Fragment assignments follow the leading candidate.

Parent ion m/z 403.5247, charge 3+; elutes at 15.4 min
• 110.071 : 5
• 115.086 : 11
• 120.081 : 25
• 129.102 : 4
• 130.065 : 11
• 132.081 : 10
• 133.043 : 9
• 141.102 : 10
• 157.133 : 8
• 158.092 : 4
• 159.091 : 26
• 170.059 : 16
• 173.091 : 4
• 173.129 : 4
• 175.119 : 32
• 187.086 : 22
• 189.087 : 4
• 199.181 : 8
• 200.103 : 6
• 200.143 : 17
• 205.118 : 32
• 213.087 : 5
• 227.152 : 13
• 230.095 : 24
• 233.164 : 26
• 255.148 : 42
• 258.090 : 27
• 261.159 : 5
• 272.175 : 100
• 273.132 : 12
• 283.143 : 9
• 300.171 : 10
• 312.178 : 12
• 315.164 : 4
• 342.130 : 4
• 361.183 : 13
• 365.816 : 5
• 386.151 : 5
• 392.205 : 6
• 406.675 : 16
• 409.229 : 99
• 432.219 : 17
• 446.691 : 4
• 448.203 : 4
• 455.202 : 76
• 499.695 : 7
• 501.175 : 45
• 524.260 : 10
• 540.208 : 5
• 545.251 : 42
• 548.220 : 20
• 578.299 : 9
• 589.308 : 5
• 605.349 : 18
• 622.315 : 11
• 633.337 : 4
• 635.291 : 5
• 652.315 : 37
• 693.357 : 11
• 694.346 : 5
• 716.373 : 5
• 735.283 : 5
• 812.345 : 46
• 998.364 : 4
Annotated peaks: 272.18 [a2]; 409.23 [y3]; 455.20 [y7(2+)]; 812.35 [y6]; 501.18 [int(PC[Carbamidomethyl]QD)]; 652.32 [y5]; 175.12 [y1]; 205.12 [y3(2+)]; 258.09 [int(PC[Carbamidomethyl])]; 159.09 [immonium W]; 230.10 [int(PC[Carbamidomethyl]-CO)]; 406.68 [y6(2+)]; 312.18 [y2]; 524.26 [y4]; 300.17 [b2]; 133.04 [immonium C(cam)]; 392.21 [y3-NH3]; 110.07 [immonium H]; 635.29 [y5-NH3]; 386.15 [int(PC[Carbamidomethyl]Q)]; 213.09 [int(DP)]; 735.28 [int(PC[Carbamidomethyl]QDPH)]; 158.09 [y1-NH3]; 446.69 [y7-NH3(2+)]
Suggested sequence: WIPC[Carbamidomethyl]QDPHR [0.99]
Calculated monoisotopic mass: 1207.5557 Da | Share of listed intensity explained: 58% | Backbone bonds with an ion: 7 of 8 | Protein's organism: Homo sapiens | Residues the ladder does not order: W1-I2

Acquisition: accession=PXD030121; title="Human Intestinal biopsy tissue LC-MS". The biological source of the sample is Homo sapiens. The protease used was trypsin. Setup: Orbitrap Exploris 480, HCD.